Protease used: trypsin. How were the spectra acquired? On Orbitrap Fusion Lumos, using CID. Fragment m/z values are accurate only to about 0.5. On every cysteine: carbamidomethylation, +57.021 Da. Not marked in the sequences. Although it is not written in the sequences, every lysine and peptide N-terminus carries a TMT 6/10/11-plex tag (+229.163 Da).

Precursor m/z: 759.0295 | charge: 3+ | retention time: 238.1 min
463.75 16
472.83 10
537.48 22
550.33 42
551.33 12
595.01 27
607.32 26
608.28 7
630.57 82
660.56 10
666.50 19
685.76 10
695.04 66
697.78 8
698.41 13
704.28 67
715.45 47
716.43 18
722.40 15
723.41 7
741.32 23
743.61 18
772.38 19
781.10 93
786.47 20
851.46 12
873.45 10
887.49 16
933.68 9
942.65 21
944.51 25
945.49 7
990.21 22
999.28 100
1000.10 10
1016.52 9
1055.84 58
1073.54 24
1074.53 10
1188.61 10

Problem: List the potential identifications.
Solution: IGEEQSAEDAEDGPPELLF
P(correct): 0.99
Close rivals: none

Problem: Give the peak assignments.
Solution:
m/z 537.48: b(8)++
m/z 595.01: b(9)++
m/z 630.57: b(10)++
m/z 695.04: b(11)++
m/z 715.45: y(6)+
m/z 716.43: y(6)+ M+1
m/z 772.38: y(7)+
m/z 781.10: b(13)++
m/z 786.47: b(5)+
m/z 873.45: b(6)+
m/z 887.49: y(8)+
m/z 933.68: b(16)-H2O++
m/z 942.65: b(16)++
m/z 944.51: b(7)+
m/z 945.49: b(7)+ M+1
m/z 990.21: b(17)-H2O++
m/z 999.28: b(17)++
m/z 1016.52: y(9)+
m/z 1055.84: b(18)++
m/z 1073.54: b(8)+
m/z 1074.53: b(8)+ M+1
m/z 1188.61: b(9)+